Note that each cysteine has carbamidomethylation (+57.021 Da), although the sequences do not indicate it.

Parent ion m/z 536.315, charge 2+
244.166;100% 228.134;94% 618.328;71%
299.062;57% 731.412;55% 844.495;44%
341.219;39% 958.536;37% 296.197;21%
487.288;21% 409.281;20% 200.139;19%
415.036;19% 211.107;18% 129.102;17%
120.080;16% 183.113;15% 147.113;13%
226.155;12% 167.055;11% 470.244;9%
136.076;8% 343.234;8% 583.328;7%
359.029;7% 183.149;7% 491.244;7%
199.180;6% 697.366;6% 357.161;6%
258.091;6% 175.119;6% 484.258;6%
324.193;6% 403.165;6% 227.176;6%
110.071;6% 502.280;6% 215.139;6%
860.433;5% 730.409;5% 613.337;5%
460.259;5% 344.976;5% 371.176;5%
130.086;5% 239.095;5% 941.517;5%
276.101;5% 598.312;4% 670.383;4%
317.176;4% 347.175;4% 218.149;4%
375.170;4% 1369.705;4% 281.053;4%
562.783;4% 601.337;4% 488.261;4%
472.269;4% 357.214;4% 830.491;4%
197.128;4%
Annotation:
* 129.102 = y1-H2O
* 130.086 = y1-NH3
* 147.113 = y1
* 197.128 = int. VP
* 199.180 = int. LL-CO
* 200.139 = a2
* 211.107 = b2-NH3
* 226.155 = y2-H2O
* 227.176 = int. LL
* 228.134 = b2
* 244.166 = y2
* 258.091 = int. MGS-H2O
* 276.101 = int. MGS
* 324.193 = b3-NH3
* 341.219 = b3
* 343.234 = y3
* 375.170 = int. MGSV
* 487.288 = y5
* 618.328 = y6
* 731.412 = y7
* 844.495 = y8
* 941.517 = y9-NH3
* 958.536 = y9
Match: INLLMGSVPK (confident, 99%)
PTMs: none
Calculated monoisotopic mass: 1070.6158 Da
Cleavages seen: 8 of 9
Residues the ladder does not order: G6-S7

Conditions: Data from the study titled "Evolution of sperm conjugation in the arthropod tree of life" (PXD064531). Sample conditions: organism: Cuerna striata; material: spermatostyles (pooled from several males); extract: SDS-PAGE gel slice, in-gel tryptic digest; fraction: gel slice 2. Enzyme used for proteolysis: trypsin. Source instrument: Orbitrap Fusion Lumos.